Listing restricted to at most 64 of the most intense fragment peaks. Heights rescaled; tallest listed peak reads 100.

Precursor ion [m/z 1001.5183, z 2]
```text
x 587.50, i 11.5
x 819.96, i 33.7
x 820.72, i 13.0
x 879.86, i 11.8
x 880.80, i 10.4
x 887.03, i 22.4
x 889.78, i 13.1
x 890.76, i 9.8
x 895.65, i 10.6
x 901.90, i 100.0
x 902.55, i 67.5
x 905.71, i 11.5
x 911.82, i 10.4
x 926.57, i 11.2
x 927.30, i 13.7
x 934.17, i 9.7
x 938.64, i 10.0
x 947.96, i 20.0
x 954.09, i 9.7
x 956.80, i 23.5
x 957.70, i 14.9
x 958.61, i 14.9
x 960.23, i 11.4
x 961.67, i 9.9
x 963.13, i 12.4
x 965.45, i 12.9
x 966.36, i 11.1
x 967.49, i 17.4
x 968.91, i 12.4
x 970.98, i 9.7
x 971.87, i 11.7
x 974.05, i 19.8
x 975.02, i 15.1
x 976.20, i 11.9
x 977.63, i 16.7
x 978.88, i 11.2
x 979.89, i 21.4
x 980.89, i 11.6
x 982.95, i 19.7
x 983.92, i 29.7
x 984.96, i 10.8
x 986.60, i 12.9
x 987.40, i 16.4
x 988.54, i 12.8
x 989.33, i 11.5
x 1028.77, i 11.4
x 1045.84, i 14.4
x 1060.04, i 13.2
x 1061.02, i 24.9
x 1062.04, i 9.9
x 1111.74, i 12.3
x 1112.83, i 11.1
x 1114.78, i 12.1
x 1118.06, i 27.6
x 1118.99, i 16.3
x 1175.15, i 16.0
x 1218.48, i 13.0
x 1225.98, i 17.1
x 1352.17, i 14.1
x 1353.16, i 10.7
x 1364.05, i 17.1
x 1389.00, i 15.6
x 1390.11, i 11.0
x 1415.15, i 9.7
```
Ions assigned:
- y11, 1225.98
- y12 +Y, 1389.00
- b10-17, 1111.74
- y12+i, 1390.11
Best hit: SNVIEAYHDVAVIEAMLK (low)
Precursor neutral mass: 2001.022 Da

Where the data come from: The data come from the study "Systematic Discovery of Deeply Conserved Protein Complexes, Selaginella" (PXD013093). Source organism: Selaginella moellendorffii. The sample: run type: fraction series; material: green tissue; extract: native protein extract, size exclusion chromatography; fraction: SEC fraction 26. The digest was prepared with trypsin. Analysis was carried out on Orbitrap Fusion Lumos. Expect fragment mass errors of up to 0.5 m/z.